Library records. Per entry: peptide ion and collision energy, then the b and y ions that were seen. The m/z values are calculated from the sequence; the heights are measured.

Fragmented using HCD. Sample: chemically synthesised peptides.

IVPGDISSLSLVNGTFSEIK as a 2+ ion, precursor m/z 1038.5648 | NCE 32
| 147.11 | 16.64 | <y1>
| 213.16 | 14.78 | <b2>
| 260.20 | 25.95 | <y2>
| 389.24 | 8.15 | <y3>
| 476.27 | 27.27 | <y4>
| 623.34 | 22.92 | <y5>
| 724.39 | 11.48 | <y6>
| 781.41 | 33.03 | <y7>
| 895.45 | 78.08 | <y8>
| 932.49 | 81.40 | <y18^2>
| 969.53 | 12.85 | <b10>
| 994.52 | 56.59 | <y9>
| 1107.60 | 33.33 | <y10>
| 1194.64 | 100.00 | <y11>
| 1307.72 | 31.35 | <y12>
| 1394.75 | 34.94 | <y13>
| 1481.78 | 61.82 | <y14>
| 1594.87 | 11.98 | <y15>
| 1766.92 | 5.58 | <y17>
| 1863.97 | 12.16 | <y18>

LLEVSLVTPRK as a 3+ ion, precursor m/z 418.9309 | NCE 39
| 147.11 | 16.74 | <y1>
| 227.18 | 26.76 | <b2>
| 303.21 | 3.72 | <y2>
| 356.22 | 8.38 | <b3>
| 357.24 | 2.98 | <y6^2>
| 400.27 | 52.49 | <y3>
| 400.75 | 10.59 | <y7^2>
| 450.29 | 5.54 | <y8^2>
| 501.31 | 77.44 | <y4>
| 600.38 | 91.60 | <y5>
| 713.47 | 25.17 | <y6>
| 800.50 | 100.00 | <y7>
| 899.57 | 22.94 | <y8>
| 1028.61 | 3.29 | <y9>

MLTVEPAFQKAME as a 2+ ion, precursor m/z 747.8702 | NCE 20
| 148.06 | 5.35 | <y1>
| 245.13 | 17.33 | <b2>
| 279.10 | 15.26 | <y2>
| 346.18 | 17.42 | <b3>
| 350.14 | 2.90 | <y3>
| 445.25 | 10.19 | <b4>
| 478.23 | 8.37 | <y4>
| 525.75 | 2.90 | <y9^2>
| 574.29 | 34.20 | <b5>
| 575.28 | 7.75 | <y10^2>
| 606.29 | 5.45 | <y5>
| 608.82 | 24.10 | <b11^2>
| 625.81 | 12.92 | <y11^2>
| 671.34 | 0.91 | <b6>
| 674.34 | 15.53 | <b12^2>
| 682.35 | 3.92 | <y12^2>
| 742.38 | 3.18 | <b7>
| 753.36 | 5.31 | <y6>
| 824.40 | 2.41 | <y7>
| 889.45 | 2.75 | <b8>
| 921.45 | 100.00 | <y8>
| 1017.51 | 3.55 | <b9>
| 1050.49 | 28.49 | <y9>
| 1145.60 | 2.00 | <b10>
| 1149.56 | 10.01 | <y10>
| 1216.64 | 11.35 | <b11>
| 1250.61 | 13.89 | <y11>
| 1347.68 | 3.27 | <b12>
| 1363.69 | 1.25 | <y12>